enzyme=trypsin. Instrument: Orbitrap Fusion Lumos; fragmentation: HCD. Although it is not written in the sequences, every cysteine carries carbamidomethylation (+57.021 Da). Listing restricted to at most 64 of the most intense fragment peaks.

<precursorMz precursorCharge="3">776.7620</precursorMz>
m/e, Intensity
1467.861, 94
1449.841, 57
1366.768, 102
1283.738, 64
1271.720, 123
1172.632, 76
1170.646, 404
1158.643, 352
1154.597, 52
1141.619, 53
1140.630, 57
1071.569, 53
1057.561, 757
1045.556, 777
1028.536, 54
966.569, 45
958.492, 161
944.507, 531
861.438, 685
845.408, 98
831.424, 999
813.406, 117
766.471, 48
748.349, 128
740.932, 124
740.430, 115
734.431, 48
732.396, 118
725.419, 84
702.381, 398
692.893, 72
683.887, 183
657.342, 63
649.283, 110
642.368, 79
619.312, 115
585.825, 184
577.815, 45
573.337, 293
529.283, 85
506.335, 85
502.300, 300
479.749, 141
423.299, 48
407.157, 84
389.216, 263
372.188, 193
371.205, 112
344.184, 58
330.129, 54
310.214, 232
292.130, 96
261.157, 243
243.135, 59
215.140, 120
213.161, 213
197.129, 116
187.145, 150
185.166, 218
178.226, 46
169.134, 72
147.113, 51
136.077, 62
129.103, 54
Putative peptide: IVYQDLEPVILTIEEAIQNK
Match confidence: high, 99%
Modifications: none
Elemental formula: C106H174N24O34
Monoisotopic mass: 2327.2624 Da
Error: +0.7 ppm
Explained intensity: 83%
Cleavages seen: 16 of 19
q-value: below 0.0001
Peak annotations: y_1-18 129.10, Imm-Y 136.08, y_1 147.11, internal-PV-28 169.13, a_2 185.17, internal-LT-28 187.15, internal-PV 197.13, b_2 213.16, internal-LT 215.14, internal-LE 243.14, y_2 261.16, internal-YQ 292.13, internal-PVI 310.21, internal-EEA 330.13, internal-TIE 344.18, y_3-18 371.21, y_3-17 372.19, y_3 389.22, internal-YQD 407.16, internal-PVIL 423.30, y_4 502.30, y_5 573.34, b_5 619.31, y_6 702.38, y_13-18^2 725.42, b_6 732.40, y_13^2 734.43, y_7-18 813.41, y_7 831.42, b_7 861.44, y_8 944.51, b_8 958.49, y_9-17 1028.54, y_9 1045.56, b_9 1057.56, y_10-18 1140.63, y_10-17 1141.62, y_10 1158.64, b_10 1170.65, y_11 1271.72, b_11 1283.74, b_12-18 1366.77, y_13-18 1449.84